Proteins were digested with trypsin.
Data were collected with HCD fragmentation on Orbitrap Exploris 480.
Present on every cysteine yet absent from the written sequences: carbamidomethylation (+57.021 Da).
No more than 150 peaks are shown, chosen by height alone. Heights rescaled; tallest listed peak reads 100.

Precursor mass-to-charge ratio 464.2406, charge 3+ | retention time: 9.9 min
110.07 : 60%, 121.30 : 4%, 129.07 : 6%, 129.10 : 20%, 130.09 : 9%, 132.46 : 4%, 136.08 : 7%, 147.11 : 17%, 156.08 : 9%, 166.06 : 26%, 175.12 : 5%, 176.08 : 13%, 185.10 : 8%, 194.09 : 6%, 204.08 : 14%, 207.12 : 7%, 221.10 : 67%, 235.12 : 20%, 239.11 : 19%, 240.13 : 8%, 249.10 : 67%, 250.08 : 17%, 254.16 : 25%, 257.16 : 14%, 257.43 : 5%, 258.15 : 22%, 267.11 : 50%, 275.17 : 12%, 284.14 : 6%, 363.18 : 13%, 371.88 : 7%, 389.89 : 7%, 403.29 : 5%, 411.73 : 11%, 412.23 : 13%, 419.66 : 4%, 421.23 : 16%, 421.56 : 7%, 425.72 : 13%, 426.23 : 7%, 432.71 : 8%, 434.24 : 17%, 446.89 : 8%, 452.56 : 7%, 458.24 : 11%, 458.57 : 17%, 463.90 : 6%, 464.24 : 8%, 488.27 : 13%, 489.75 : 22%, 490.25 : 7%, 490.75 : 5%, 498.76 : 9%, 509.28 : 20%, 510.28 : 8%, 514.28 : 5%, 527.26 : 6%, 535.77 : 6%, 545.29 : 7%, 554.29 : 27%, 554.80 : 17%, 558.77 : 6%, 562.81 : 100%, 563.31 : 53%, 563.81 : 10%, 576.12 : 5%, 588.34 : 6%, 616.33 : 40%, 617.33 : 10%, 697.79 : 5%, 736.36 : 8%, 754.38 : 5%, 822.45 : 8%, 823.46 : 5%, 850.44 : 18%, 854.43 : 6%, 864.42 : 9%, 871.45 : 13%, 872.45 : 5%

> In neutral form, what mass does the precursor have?
Mass (neutral) 1389.700 Da, computed as (m/z − 1.00728) × 3.

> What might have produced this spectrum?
{"EHPRPHQPHQK": 0.99}

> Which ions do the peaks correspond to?
y1 (147.11), y2 (275.17), y3 (412.23), y4 (509.28), y7 (871.45), y8²⁺ (514.28), y9²⁺ (562.81), y10³⁺ (421.23), b2 (267.11), b6 (754.38), b9²⁺ (558.77), y1-H2O (129.10), y1-NH3 (130.09), y2-H2O (257.16), y2-NH3 (258.15), y7-NH3 (854.43), y9-NH3²⁺ (554.29), b2-H2O (249.10), b6-H2O (736.36), b7-H2O (864.42), b7-H2O²⁺ (432.71), a2 (239.11), parent-H2O³⁺ (458.24), parent-NH3³⁺ (458.57), parent³⁺ (464.24), HP-CO internal (207.12), HP internal (235.12), PR internal (254.16), PHQ internal (363.18), HPRP internal (488.27), PRPHQ internal (616.33), immonium H (110.07), y10³⁺ M+1 (421.56), y4 M+1 (510.28), y9-NH3²⁺ M+1 (554.80), y9²⁺ M+1 (563.31), y9²⁺ M+2 (563.81), PRPHQ internal M+1 (617.33), y7 M+1 (872.45)